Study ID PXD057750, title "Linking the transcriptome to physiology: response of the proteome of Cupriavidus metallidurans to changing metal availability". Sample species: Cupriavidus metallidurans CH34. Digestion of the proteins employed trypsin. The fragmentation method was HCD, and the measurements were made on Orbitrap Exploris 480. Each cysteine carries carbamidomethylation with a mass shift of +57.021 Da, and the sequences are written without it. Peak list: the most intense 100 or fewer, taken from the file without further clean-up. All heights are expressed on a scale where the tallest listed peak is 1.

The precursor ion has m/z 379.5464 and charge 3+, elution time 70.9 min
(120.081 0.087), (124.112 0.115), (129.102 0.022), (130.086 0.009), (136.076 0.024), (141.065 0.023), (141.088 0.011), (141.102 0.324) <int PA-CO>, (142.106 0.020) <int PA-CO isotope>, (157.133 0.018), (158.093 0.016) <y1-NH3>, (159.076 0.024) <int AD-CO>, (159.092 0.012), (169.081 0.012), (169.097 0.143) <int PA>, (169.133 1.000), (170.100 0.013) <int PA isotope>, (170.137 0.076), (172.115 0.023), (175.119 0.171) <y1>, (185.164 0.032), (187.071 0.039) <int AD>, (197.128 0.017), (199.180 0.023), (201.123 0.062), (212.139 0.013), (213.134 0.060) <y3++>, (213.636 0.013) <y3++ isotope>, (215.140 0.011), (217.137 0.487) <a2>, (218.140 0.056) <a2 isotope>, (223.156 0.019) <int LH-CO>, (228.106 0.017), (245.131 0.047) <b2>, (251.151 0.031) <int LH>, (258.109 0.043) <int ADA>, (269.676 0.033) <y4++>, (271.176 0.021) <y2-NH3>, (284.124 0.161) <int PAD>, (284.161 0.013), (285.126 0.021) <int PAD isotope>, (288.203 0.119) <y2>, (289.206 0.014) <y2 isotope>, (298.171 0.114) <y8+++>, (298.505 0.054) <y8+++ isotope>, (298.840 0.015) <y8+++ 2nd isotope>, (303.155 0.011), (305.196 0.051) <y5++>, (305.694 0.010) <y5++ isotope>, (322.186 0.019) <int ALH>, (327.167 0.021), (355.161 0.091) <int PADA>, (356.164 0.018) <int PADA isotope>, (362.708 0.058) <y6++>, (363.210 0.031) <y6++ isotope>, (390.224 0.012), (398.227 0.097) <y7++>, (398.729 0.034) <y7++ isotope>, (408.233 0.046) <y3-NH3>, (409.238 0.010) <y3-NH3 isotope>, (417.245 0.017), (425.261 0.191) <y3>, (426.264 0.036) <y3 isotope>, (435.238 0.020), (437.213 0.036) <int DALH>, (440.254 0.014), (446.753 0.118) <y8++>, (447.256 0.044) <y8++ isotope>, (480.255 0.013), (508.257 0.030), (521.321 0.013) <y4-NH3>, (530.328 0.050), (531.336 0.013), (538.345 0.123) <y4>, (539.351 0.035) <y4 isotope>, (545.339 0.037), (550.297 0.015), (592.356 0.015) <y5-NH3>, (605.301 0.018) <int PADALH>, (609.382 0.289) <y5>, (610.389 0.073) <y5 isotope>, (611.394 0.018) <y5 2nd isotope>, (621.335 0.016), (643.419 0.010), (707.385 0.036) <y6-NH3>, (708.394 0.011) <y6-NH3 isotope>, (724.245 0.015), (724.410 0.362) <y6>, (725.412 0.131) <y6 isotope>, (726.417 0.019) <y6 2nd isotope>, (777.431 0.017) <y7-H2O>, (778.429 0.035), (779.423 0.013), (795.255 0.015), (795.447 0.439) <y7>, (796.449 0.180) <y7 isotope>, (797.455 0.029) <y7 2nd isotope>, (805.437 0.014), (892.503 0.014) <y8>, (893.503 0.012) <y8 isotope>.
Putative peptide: LMPADALHIR
Probability correct: 99%
Formula: C50H85N15O13S | Monoisotopic mass: 1135.6172 Da | Intensity explained: 71% | Bonds covered: 8 of 9 | Neutral mass: 1135.617 Da